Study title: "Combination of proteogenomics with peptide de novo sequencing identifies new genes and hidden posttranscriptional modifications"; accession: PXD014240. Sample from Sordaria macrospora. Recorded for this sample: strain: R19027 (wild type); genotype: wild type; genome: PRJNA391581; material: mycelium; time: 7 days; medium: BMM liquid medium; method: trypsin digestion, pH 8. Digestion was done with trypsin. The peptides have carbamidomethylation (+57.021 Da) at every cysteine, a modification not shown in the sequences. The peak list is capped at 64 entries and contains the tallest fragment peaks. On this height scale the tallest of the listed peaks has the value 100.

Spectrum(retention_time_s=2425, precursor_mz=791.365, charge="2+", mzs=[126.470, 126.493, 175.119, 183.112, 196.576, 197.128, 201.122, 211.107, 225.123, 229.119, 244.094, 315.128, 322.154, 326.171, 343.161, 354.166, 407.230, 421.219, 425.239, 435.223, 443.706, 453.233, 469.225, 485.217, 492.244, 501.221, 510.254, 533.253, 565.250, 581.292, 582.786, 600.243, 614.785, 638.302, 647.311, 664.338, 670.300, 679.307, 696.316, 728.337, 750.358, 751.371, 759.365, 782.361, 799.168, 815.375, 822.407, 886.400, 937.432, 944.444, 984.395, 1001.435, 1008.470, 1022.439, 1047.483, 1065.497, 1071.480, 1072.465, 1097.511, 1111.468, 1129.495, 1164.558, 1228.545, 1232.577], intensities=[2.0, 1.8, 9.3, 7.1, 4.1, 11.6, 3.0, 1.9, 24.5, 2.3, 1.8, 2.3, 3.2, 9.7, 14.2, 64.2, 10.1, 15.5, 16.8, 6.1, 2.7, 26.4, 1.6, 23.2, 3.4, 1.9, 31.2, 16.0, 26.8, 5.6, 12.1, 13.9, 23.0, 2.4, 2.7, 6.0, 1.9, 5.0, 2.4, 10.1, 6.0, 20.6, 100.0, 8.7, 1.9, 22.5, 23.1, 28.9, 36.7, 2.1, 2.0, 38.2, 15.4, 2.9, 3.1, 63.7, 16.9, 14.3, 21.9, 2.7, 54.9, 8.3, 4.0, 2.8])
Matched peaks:
y1	175.119
y2	322.154
y3	485.217
y4	600.243
y5	728.337
y6	815.375
y7	886.400
y7^2	443.706
y8	1001.435
y8^2	501.221
y9	1072.465
y10	1129.495
y10^2	565.250
y11^2	614.785
y12^2	679.307
b2	225.123
b3	354.166
b4	453.233
b5	510.254
b6	581.292
b7	696.316
b11	1097.511
y3-CH4SO	421.219
y5-CH4SO	664.338
y6-CH4SO	751.371
y7-CH4SO	822.407
y8-CH4SO	937.432
y8-CH4SO^2	469.225
y9-CH4SO	1008.470
y10-CH4SO	1065.497
y10-CH4SO^2	533.253
y11-CH4SO	1164.558
y11-CH4SO^2	582.786
y12-CH4SO^2	647.311
y12-H2O^2	670.300
b4-H2O	435.223
b5-H2O	492.244
a2	197.128
a3	326.171
a4	425.239
precursor-CH4SO^2	759.365
precursor-H2O^2	782.361
int. EV-CO	201.122
int. EV-H2O	211.107
int. EV	229.119
int. GAD	244.094
int. GADA	315.128
int. VGAD	343.161
ID: [Gln->pyro-Glu]-QLEVGADASKDYM[Oxidation]R
How sure: high
Other candidates: none close
Cleavages seen: 12 of 13
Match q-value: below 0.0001
Organism: Sordaria macrospora
Neutral mass: 1580.715 Da